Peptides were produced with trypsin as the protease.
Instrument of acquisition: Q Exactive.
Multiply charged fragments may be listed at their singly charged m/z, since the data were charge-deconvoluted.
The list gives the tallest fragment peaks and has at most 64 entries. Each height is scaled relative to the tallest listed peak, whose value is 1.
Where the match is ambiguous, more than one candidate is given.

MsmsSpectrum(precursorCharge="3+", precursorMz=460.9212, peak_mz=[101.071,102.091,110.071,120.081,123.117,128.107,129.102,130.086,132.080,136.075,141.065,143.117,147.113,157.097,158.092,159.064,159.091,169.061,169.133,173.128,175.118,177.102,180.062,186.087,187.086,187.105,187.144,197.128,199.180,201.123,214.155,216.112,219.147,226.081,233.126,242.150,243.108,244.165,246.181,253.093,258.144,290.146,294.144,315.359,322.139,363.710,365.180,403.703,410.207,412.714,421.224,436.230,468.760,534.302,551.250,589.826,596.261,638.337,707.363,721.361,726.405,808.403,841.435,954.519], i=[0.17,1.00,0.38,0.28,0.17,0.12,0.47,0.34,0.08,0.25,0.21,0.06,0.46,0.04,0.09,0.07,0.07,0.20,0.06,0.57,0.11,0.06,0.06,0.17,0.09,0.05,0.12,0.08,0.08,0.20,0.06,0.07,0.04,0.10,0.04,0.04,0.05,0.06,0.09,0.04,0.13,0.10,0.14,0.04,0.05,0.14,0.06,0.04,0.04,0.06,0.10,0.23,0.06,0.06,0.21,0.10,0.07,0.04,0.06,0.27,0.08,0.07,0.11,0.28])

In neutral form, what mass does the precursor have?
The calculation (m/z − 1.00728) × 3 returns 1379.742 Da.

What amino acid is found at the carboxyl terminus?
Lysine, i.e. K.

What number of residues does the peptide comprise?
12 residues long.

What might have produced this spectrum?
#1 ANQLLDHETLVK	99%

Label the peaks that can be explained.
129.102 y1-H2O; 147.113 y1; 110.071 H immonium; 130.086 y1-NH3; 954.519 y8; 169.061 b2-NH3; 186.087 b2; 101.071 Q immonium; 363.710 y6++; 841.435 y7; 589.826 y10-NH3++; 421.224 y7++; 246.181 y2; 158.092 a2; 726.405 y6; 534.302 y9++; 412.714 y7-NH3++; 468.760 y8-H2O++; 410.207 b4-NH3

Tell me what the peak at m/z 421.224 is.
What appears at m/z 421.224 is y7++, namely the last 7 residues (DHETLVK), charge 2+.